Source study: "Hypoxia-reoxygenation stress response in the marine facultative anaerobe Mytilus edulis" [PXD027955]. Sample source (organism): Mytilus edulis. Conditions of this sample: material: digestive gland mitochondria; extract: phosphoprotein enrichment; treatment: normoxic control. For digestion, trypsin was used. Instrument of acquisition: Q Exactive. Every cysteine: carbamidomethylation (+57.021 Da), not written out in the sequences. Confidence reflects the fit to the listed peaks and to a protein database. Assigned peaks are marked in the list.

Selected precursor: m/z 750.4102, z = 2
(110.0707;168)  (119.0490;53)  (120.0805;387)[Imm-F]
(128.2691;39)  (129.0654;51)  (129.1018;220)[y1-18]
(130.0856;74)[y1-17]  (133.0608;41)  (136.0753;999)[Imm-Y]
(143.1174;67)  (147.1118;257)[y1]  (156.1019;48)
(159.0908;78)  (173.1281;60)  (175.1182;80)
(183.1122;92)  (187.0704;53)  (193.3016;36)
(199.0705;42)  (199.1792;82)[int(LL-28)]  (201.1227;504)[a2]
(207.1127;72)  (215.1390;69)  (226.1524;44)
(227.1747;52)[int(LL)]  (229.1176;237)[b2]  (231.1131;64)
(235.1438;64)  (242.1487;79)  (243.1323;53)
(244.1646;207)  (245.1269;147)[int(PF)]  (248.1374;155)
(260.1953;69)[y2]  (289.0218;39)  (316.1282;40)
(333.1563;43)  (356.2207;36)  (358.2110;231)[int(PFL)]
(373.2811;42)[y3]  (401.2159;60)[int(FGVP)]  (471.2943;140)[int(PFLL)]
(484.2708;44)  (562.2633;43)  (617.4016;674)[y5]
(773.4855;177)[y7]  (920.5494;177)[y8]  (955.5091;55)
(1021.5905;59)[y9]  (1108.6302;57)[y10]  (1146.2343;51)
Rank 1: EVYSTFGVPFLLK 0.99
Formula: C74H110N14O19 | Precursor error: -0.9 ppm | Explained intensity: 69% | Backbone bonds with an ion: 9 of 12 | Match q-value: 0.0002 | Source protein: ubiquitinyl hydrolase 1 (MEDL_23998, A0A8S3RUN1) | Residues: 1082-1094 | Precursor neutral mass: 1498.806 Da | Order not shown by the fragments: E1-V2, G7-V8, P9-F10